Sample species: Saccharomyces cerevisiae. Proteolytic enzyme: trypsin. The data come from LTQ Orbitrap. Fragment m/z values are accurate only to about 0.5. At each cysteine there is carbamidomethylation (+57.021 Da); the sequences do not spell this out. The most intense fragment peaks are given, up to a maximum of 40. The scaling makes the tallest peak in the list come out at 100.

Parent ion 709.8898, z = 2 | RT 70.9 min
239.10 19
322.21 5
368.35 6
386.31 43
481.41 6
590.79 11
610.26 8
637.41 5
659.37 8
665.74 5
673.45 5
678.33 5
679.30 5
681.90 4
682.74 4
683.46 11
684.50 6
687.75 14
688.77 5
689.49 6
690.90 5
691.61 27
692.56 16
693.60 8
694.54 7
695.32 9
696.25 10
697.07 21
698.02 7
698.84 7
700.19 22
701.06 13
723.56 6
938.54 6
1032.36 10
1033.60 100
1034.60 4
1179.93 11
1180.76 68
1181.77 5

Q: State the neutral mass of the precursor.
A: Taking the proton mass 1.00728 off the m/z and then multiplying by 2 gives 1417.765 Da.

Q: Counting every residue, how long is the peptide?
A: Residues: 12.

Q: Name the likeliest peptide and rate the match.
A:
- THFPNVIESQLK[Label:13C(6)] | 99%

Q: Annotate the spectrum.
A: 1033.60 is y_9, 1180.76 is y_10, 386.31 is b_3, 239.10 is b_2, 590.79 is y_10²⁺, 696.25 is b_6, 659.37 is y_11²⁺, 610.26 is y_5, 938.54 is b_8, 481.41 is y_4, 368.35 is b_3-H2O, 723.56 is y_6, 678.33 is b_6-H2O, 1181.77 is y_10 iso1, 1034.60 is y_9 iso1

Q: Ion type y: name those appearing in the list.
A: y4, y5, y6, y9, y10 and y11.

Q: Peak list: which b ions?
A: b2, b3, b6 and b8.

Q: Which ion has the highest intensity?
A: Ion y_9 is the peak at m/z 1033.60: the last 9 residues (PNVIESQLK), charge 1+.

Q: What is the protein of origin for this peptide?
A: Vacuolar protein sorting-associated protein 33 (VPS33, P20795), residues 144 to 155.